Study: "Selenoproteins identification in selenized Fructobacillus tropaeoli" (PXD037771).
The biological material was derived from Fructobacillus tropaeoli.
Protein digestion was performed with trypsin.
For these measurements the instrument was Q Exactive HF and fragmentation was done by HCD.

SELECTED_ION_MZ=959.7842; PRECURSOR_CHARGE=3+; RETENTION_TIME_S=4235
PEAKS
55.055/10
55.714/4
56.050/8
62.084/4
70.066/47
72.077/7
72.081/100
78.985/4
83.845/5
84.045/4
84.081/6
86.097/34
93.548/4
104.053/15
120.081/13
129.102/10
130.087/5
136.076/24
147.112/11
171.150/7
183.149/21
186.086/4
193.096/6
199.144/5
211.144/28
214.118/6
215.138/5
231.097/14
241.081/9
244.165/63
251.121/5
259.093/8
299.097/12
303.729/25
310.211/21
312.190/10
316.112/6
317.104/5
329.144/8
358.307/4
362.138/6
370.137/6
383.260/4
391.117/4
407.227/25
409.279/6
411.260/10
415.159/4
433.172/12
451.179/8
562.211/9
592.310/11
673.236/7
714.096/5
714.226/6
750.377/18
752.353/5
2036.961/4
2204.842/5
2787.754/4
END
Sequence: EEGYTEMITPIVVNDSAMFGTGQYPK, 90%
Formula: C127H193N29O43S2; Monoisotopic mass: 2876.3248 Da; Matched intensity: 77%; Cleavages seen: 7 of 25; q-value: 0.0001; Source protein: Serine--tRNA ligase (serS, A0A3F3H1T6); Location: 196-221; Protein's organism: Fructobacillus tropaeoli; Order taken from the database: Y4-F19, G20-T21, G22-Q23
Identified fragments: [(70.066, "P immonium"), (72.081, "V immonium"), (84.045, "E-H2O immonium"), (84.081, "K-NH3 immonium"), (86.097, "L/I immonium"), (104.053, "M immonium"), (120.081, "F immonium"), (129.102, "y1-H2O"), (130.087, "y1-NH3"), (136.076, "Y immonium"), (147.112, "y1"), (171.150, "internal VV-CO"), (183.149, "internal PI-CO"), (186.086, "internal GQ"), (199.144, "internal VV"), (211.144, "internal PI"), (214.118, "internal VN"), (215.138, "internal IT"), (231.097, "a2"), (241.081, "b2-H2O"), (244.165, "y2"), (259.093, "b2"), (310.211, "internal PIV"), (312.190, "internal ITP"), (316.112, "b3"), (329.144, "internal VND"), (362.138, "internal TEM"), (407.227, "y3"), (409.279, "internal PIVV"), (411.260, "internal TPIV"), (451.179, "internal EGYT"), (562.211, "b5-H2O"), (592.310, "y5"), (750.377, "y7")]